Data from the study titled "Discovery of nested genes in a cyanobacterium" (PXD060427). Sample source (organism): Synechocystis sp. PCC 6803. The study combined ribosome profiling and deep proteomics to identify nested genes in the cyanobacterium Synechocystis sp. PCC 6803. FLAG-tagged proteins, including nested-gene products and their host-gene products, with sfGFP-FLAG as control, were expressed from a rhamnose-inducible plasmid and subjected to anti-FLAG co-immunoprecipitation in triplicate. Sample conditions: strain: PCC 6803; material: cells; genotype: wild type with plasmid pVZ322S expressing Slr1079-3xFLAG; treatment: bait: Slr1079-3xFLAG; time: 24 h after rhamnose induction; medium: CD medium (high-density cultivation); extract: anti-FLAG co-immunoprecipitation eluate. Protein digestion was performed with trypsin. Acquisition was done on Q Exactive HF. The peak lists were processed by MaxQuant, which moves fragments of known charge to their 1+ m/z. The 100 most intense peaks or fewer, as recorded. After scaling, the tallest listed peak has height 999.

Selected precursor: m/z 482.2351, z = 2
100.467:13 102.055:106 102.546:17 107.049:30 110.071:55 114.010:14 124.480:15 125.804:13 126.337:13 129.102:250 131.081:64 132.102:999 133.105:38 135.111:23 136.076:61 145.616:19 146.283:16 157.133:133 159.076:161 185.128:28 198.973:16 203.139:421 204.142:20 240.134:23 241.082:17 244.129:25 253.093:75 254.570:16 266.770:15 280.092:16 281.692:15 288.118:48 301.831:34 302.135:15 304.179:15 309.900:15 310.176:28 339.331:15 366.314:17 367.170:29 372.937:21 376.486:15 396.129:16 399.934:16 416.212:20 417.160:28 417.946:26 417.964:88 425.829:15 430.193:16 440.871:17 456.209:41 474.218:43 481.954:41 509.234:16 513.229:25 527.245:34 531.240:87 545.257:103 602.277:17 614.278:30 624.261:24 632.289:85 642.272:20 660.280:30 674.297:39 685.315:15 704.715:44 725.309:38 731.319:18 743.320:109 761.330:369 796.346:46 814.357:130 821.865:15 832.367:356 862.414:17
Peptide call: TGEKDTEAI
ID confidence: confident, 99%
Modifications: none | Theoretical neutral mass: 962.4557 Da | Precursor mass error: -0.0 ppm | Matched intensity: 65% | Bonds covered: 8 of 8 | Protein: Nitrogen regulatory protein P-II (glnB, Q55247) | Precursor neutral mass: 962.456 Da | Order not fixed by the main ion series: none
Assigned peaks:
132.102,y1
203.139,y2
862.414,y8
159.076,b2
288.118,b3
416.212,b4
531.240,b5
632.289,b6
761.330,b7
832.367,b8
185.128,y2-H2O
513.229,b5-H2O
614.278,b6-H2O
743.320,b7-H2O
814.357,b8-H2O
131.081,a2
244.129,int(KD)
302.135,int(TEA)
417.160,int(DTEA)
430.193,int(GEKD)
474.218,int(EKDT)
102.055,imm. E
133.105,y1 isotope
204.142,y2 isotope